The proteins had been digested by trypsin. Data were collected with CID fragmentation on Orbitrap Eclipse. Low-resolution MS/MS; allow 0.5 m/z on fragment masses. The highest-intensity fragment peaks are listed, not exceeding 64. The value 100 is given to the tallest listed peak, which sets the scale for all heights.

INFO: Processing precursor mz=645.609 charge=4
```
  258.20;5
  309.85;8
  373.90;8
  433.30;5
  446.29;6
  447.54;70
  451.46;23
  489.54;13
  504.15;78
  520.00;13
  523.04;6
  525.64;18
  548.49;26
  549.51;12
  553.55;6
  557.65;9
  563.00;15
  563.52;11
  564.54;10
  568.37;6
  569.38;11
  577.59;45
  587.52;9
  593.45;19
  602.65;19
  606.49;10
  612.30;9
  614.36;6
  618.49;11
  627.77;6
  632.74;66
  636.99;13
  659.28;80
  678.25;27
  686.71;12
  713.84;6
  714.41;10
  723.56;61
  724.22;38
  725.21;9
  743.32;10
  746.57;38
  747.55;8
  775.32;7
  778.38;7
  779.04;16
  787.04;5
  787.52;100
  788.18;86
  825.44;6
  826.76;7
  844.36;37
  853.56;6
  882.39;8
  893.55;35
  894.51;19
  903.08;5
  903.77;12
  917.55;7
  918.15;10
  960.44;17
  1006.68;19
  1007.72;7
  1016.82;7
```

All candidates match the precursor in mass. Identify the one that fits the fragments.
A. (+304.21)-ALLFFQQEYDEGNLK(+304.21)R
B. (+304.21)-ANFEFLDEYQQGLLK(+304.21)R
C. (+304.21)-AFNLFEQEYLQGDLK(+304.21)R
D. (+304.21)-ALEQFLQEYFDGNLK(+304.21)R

(D)
A count of matched b and y ions gives 7 for A, 2 for B, 6 for C and 16 for D.

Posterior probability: 99%
Fragment assignments:
  446.29 y_5(2+)
  447.54 b_5(2+)
  489.54 b_2
  504.15 y_6(2+) or b_6(2+)
  525.64 y_10(3+)
  577.59 y_7(2+)
  612.30 y_12(3+)
  618.49 b_3
  632.74 b_8(2+)
  659.28 y_8(2+)
  723.56 y_9(2+)
  746.57 b_4
  747.55 b_4 13C
  787.52 y_10(2+) or b_10(2+)
  844.36 y_11(2+)
  893.55 b_5
  894.51 b_5 13C
  917.55 y_12(2+)
  1006.68 y_6 or b_6